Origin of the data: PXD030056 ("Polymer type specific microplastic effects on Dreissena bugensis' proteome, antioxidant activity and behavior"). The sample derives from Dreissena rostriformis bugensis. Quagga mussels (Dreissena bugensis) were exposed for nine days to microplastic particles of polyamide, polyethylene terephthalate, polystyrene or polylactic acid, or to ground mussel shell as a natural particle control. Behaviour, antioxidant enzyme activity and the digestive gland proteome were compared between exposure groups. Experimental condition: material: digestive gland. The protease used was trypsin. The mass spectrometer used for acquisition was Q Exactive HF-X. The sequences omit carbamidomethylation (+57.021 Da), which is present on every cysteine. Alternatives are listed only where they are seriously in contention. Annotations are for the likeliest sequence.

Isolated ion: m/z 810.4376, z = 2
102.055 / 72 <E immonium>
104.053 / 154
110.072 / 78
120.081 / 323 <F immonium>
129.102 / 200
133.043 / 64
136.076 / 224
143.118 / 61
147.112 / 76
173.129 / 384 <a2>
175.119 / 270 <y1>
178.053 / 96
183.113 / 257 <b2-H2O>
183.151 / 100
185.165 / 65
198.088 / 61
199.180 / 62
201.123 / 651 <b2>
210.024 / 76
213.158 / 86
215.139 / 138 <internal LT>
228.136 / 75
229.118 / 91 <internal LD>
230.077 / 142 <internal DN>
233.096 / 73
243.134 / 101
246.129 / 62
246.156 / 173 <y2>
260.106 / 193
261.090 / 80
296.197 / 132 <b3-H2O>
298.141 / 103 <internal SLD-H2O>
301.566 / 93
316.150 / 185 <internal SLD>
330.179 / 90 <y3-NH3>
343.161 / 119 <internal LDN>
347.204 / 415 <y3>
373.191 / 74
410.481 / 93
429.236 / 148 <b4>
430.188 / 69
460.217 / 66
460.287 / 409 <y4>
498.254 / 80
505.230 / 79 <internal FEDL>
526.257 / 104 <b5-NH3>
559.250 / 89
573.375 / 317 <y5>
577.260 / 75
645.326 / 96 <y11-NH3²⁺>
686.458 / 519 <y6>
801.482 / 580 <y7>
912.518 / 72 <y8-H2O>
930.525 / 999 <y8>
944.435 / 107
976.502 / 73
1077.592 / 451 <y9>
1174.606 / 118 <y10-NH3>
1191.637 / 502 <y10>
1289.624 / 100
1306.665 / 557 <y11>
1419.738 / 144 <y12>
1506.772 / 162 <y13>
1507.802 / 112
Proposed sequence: ISLDNFEDLLLTAR
How sure: secure
PTMs: none
Chemical formula: C72H118N18O24
Error: +2.5 ppm
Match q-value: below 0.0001
Protein: SIS domain-containing protein (DPMN_082898, A0A9D4BHW7)
Position in protein: 360-373